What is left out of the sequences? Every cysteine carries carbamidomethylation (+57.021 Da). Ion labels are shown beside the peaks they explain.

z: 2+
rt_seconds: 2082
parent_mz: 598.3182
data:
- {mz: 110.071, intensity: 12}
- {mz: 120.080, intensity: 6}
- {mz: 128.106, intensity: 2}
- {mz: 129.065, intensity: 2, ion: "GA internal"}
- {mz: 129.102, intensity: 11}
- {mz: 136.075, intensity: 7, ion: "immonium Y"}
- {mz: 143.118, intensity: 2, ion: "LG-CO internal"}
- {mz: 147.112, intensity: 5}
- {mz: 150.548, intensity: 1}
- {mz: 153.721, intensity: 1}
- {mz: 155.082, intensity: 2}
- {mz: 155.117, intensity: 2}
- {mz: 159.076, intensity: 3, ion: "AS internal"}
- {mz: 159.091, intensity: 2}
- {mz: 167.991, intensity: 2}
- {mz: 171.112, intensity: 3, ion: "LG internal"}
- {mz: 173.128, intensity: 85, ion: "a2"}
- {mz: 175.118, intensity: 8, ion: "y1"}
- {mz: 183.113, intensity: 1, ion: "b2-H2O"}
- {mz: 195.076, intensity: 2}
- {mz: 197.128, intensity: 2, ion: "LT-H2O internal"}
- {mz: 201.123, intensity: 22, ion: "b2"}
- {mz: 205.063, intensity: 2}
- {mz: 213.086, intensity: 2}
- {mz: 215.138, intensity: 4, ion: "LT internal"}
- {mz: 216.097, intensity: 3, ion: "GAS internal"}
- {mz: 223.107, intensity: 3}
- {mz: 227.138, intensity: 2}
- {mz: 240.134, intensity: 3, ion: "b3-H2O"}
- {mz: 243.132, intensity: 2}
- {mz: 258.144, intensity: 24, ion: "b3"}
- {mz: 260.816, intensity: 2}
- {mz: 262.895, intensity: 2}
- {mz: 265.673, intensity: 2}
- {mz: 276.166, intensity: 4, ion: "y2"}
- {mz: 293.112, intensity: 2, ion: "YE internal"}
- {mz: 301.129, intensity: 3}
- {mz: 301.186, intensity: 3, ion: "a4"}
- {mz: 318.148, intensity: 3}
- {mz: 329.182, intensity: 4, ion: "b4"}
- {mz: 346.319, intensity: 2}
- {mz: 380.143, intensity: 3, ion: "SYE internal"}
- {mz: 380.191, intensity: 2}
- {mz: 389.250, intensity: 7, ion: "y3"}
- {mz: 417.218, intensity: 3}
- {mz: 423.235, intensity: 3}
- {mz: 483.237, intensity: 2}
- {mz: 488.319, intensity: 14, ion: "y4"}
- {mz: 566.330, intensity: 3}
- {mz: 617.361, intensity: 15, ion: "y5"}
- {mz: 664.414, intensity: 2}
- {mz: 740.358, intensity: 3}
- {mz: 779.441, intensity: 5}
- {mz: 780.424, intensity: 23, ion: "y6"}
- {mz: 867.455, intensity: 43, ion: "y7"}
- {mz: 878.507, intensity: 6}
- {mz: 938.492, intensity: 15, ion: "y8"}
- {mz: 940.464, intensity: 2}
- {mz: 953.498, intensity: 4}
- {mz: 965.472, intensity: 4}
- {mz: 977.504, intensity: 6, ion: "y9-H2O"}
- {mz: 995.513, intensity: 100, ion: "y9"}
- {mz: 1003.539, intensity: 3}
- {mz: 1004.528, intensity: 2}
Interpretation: SLGASYEVLTR (99%)
Modifications: none
Chemical formula: C52H86N14O18
Calculated mass: 1194.6245 Da
Matched intensity: 78%
Bond coverage: 9 of 10
Species: Flavobacterium johnsoniae
Specificity: one end was not made by the enzyme

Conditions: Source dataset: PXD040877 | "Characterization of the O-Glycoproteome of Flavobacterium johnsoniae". The biological source of the sample is Flavobacterium johnsoniae UW101. Cleaved with trypsin. Mass spectrometer used: Orbitrap Fusion Lumos.